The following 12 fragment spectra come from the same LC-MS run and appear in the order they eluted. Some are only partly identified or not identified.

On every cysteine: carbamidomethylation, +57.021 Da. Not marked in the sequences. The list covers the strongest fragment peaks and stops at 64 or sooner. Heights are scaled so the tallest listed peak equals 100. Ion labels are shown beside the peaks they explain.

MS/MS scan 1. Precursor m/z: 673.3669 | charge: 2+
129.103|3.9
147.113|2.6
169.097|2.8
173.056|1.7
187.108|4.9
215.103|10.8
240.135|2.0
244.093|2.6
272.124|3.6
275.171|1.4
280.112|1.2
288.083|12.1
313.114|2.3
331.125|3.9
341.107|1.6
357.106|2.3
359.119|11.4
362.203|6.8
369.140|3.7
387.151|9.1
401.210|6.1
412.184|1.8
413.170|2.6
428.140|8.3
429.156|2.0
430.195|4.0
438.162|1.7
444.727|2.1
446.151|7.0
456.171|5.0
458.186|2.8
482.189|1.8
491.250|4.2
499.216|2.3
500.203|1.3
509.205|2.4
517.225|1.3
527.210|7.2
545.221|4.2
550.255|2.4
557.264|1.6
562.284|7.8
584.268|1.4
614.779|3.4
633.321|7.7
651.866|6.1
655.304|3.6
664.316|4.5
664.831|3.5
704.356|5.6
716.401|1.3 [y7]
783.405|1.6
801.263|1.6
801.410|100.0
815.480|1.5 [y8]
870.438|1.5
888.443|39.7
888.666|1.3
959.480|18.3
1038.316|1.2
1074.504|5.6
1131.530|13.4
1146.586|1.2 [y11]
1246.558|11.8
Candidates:
* KAMEAVAAQGKAK[Carbamyl] | 0.30
* KAMEAVAAQGK[Carbamyl]AK | 0.10
The fragments leave the site open.

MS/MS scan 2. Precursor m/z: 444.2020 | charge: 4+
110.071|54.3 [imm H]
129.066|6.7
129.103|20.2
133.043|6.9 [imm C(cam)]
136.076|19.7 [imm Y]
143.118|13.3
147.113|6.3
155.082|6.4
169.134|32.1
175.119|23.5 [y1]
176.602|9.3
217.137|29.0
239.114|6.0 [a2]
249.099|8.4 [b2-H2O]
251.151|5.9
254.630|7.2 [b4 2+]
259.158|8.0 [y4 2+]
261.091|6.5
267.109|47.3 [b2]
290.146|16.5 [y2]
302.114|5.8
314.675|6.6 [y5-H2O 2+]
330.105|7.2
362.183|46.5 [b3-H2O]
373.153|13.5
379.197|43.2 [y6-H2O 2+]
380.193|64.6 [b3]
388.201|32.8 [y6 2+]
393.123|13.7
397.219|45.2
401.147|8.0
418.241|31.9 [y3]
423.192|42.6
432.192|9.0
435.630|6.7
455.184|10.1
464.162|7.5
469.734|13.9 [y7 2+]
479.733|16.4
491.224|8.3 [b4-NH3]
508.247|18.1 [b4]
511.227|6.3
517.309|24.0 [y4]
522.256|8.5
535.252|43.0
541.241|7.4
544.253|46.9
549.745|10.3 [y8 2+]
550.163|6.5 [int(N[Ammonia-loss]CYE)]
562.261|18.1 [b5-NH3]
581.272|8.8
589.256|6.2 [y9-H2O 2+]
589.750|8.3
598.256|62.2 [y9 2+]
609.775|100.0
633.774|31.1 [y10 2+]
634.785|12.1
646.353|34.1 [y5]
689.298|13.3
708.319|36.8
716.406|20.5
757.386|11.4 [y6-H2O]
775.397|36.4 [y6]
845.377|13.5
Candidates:
* HELQAN[Ammonia-loss]CYEEVKDR | 0.75

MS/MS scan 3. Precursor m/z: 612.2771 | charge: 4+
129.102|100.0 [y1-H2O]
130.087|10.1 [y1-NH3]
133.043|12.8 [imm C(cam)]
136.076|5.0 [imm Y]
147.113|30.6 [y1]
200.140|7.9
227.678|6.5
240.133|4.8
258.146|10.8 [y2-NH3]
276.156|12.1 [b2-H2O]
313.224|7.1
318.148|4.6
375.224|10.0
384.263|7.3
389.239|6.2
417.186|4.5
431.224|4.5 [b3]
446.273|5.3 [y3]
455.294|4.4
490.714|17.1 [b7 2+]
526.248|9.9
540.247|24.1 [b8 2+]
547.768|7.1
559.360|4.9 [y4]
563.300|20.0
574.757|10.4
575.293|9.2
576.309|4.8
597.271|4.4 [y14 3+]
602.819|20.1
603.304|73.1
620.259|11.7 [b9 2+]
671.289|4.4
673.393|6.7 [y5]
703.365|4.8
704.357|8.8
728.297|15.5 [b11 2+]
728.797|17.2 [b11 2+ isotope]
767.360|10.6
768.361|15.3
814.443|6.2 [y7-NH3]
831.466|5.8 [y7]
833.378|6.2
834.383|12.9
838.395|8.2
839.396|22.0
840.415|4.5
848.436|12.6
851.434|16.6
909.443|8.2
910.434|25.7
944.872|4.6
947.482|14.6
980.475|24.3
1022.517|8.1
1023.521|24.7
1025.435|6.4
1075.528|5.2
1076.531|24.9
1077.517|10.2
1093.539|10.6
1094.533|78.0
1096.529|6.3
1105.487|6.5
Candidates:
* HRHPECYVCTDCGTNLK[Carbamyl]QK | 0.90
Error: +2.3 ppm; Cleavages seen: 11 of 18; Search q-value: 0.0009; Taxon: Homo sapiens

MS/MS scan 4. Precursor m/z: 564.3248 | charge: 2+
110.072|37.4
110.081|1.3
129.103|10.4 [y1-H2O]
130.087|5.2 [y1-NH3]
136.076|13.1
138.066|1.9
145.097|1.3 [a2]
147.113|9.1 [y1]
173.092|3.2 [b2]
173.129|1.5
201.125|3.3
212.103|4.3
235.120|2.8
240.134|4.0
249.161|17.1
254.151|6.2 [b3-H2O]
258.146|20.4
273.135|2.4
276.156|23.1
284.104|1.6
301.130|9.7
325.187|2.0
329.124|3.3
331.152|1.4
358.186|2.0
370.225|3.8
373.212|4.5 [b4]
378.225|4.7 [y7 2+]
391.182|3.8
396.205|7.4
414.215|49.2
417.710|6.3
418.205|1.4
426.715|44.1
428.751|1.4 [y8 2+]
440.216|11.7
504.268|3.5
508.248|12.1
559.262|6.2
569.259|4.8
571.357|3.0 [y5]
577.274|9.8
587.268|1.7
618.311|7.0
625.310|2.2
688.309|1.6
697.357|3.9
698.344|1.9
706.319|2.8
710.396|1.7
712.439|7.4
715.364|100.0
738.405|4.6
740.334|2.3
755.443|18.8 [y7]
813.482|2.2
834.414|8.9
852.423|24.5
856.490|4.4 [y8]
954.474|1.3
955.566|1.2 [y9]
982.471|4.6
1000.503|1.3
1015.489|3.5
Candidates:
* ATVTPSPVK[Carbamyl]GK | 0.40

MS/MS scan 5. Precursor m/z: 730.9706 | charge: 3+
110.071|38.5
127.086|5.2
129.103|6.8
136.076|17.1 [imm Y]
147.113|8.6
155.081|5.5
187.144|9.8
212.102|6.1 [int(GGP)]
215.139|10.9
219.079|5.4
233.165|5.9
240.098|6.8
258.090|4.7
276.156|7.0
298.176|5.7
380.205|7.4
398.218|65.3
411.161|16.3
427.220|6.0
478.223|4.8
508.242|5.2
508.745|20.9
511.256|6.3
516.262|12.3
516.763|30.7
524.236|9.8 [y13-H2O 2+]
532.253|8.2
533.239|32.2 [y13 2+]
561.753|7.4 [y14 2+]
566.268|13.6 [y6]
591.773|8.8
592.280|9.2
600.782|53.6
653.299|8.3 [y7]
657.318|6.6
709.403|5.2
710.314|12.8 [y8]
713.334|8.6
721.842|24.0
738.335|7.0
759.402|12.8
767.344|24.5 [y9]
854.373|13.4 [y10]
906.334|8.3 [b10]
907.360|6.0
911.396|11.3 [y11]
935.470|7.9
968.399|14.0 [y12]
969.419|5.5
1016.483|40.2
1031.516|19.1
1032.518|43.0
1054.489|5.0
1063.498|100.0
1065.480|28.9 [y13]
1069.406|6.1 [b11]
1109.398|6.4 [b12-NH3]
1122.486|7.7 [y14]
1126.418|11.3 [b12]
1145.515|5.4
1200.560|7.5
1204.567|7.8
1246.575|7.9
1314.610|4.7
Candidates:
* NMGGPYGGGN[Deamidated]YGPGGSGGSGGYGGR | 0.40
* N[Deamidated]MGGPYGGGNYGPGGSGGSGGYGGR | 0.40
The fragments leave the site open.

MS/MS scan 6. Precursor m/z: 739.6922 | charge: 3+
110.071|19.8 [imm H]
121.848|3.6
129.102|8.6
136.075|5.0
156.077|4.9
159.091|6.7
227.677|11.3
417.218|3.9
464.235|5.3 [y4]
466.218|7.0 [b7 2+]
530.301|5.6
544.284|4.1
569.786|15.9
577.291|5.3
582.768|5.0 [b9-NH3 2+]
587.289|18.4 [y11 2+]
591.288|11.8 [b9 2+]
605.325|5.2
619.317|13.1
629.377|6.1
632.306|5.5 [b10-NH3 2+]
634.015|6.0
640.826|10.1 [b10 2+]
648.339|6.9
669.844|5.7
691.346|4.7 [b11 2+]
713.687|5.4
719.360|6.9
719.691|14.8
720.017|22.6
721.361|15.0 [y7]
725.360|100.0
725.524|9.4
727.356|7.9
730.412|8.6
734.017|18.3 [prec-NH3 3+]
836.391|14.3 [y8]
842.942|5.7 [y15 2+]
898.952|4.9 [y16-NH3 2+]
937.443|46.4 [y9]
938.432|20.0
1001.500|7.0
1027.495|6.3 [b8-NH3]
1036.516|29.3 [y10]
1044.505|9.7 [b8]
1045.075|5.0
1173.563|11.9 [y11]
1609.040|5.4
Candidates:
* CDKEK[Carbamyl]NLLHVTDTGVGMTR | 0.35

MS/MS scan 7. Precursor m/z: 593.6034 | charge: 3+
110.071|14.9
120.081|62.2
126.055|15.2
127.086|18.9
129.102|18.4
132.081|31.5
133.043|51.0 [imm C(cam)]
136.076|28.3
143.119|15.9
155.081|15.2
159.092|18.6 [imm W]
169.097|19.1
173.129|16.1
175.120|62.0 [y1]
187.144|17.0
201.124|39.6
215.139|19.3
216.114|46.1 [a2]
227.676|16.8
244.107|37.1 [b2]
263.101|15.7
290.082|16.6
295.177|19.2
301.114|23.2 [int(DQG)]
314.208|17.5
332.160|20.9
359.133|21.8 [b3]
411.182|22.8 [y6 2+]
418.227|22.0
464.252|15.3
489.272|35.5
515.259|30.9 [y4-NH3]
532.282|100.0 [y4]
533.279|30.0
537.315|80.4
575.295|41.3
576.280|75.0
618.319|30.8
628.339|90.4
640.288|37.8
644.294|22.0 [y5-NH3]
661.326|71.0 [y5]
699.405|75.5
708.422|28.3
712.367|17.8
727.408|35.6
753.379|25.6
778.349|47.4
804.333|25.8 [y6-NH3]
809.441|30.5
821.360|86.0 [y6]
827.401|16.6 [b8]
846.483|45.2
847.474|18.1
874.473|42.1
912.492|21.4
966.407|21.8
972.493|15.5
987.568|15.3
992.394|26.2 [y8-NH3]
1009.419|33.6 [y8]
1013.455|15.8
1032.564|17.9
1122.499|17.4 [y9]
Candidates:
* GWDQGLLGMCEGEK[Carbamyl]R | 0.90
Error: +0.4 ppm; Cleavages seen: 9 of 14; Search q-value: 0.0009; Taxon: Homo sapiens

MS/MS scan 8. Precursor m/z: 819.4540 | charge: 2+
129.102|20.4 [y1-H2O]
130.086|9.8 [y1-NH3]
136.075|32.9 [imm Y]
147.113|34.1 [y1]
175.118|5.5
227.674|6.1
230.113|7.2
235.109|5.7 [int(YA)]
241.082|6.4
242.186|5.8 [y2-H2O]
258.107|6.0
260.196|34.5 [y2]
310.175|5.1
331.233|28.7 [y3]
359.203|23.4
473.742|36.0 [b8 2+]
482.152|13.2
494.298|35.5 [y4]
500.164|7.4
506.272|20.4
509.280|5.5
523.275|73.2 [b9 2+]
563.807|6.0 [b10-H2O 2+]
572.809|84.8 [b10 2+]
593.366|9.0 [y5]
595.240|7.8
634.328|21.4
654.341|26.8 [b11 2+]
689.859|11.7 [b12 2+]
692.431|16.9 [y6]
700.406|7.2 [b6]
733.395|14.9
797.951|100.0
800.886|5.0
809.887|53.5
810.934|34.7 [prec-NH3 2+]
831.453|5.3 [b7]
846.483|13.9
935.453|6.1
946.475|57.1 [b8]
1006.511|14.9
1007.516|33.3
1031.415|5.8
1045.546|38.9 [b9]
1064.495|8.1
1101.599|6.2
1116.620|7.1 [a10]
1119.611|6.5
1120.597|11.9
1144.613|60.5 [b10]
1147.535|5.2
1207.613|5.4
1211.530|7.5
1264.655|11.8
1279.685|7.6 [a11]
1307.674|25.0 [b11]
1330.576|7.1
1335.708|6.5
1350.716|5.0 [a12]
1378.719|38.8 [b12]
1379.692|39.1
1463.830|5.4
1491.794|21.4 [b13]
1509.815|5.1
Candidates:
* RK[Carbamyl]TVTAMDVVYALK | 0.60

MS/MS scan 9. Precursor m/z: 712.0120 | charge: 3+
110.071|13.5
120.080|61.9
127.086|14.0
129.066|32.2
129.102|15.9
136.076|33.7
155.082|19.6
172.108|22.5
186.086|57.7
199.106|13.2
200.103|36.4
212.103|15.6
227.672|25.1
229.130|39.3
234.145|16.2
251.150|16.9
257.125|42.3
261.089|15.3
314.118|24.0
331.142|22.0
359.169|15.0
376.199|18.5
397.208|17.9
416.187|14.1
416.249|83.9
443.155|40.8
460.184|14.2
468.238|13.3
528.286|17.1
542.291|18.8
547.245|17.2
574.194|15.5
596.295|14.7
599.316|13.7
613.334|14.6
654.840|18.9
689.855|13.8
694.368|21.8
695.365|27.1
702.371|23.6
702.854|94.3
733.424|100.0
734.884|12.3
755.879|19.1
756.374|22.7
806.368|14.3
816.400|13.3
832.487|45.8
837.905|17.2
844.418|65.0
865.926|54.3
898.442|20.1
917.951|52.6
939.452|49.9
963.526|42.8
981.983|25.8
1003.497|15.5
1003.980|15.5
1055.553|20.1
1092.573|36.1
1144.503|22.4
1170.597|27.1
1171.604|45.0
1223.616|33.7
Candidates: unassigned

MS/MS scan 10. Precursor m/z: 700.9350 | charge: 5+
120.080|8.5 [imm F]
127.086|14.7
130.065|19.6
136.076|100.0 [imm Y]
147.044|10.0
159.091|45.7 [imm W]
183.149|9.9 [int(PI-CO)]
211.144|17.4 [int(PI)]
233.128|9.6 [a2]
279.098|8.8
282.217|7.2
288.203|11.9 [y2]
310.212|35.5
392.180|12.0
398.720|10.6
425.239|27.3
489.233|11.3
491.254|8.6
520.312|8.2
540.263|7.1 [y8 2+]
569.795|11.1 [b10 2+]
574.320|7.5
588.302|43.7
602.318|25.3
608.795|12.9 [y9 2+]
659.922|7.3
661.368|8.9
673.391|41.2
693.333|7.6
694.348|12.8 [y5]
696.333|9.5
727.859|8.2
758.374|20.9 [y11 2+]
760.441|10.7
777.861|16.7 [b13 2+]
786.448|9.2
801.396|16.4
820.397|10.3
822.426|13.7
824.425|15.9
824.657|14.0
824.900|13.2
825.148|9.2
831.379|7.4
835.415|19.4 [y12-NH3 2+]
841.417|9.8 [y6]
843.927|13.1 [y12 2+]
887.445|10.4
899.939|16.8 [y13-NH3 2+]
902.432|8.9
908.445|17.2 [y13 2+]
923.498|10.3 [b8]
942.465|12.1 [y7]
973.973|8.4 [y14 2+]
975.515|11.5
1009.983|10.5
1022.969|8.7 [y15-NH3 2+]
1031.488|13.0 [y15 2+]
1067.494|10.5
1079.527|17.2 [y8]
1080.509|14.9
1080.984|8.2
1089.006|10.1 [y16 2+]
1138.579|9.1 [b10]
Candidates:
* YPIEHGIITNWDDMEK[Carbamyl]IWHHTFYNELR | 0.90
Error: -0.6 ppm; Cleavages seen: 14 of 26; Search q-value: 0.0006

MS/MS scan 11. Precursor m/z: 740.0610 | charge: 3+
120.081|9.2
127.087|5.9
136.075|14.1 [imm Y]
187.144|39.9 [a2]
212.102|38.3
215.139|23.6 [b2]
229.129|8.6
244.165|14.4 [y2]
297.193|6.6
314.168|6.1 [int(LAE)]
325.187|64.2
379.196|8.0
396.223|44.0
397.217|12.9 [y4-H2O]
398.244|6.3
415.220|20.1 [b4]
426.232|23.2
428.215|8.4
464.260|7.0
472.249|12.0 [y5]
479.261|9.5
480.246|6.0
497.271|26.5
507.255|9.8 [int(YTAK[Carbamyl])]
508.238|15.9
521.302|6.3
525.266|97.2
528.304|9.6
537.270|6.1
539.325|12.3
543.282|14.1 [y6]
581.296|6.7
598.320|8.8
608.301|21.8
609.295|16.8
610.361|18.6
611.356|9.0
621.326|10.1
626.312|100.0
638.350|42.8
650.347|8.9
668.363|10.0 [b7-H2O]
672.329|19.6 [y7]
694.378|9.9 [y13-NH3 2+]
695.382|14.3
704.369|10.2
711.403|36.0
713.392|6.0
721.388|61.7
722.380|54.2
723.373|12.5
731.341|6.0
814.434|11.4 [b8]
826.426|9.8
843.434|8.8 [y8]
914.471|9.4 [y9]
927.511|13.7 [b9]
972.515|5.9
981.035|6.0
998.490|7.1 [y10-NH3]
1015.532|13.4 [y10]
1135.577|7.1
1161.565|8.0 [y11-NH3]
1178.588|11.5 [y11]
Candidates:
* TLAESALQLLYTAK[Carbamyl]EAGGNPK | 0.90
Error: -1.3 ppm; Cleavages seen: 12 of 20; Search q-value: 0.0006; Taxon: Homo sapiens

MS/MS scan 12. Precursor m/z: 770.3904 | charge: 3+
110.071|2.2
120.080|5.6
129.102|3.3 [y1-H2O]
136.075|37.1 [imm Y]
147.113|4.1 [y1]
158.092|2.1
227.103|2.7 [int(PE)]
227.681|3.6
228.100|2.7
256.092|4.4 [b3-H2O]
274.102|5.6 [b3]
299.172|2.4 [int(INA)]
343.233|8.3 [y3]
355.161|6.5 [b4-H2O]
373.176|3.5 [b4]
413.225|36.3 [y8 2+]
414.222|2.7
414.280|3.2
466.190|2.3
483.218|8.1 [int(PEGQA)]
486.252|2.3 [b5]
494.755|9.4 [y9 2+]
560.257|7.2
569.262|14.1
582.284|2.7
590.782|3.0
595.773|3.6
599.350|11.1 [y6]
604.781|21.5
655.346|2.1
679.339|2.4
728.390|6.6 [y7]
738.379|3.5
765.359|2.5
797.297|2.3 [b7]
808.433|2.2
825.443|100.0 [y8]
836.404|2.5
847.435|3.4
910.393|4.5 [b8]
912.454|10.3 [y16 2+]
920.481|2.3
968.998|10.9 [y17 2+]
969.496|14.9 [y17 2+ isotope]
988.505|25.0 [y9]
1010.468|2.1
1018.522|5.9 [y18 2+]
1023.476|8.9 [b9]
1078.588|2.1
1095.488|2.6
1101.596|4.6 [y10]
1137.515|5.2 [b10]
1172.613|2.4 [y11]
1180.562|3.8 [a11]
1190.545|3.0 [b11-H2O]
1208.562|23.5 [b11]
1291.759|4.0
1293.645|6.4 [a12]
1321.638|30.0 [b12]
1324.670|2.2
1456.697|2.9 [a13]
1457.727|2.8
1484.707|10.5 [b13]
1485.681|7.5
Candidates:
* DGTVLCELINALYPEGQAPVK, carrying a sodium ion in place of a proton (+21.982 Da) at an undetermined site | 0.90
Taxon: Homo sapiens

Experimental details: Origin (species): Homo sapiens. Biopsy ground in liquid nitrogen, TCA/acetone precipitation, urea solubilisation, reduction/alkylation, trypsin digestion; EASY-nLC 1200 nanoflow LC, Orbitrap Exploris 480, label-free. Sample conditions: material: colon biopsy tissue; clinical group: severe ulcerative colitis; treatment: none (no infliximab history). Proteolytic enzyme: trypsin. Spectra from Orbitrap Exploris 480, fragmentation method HCD.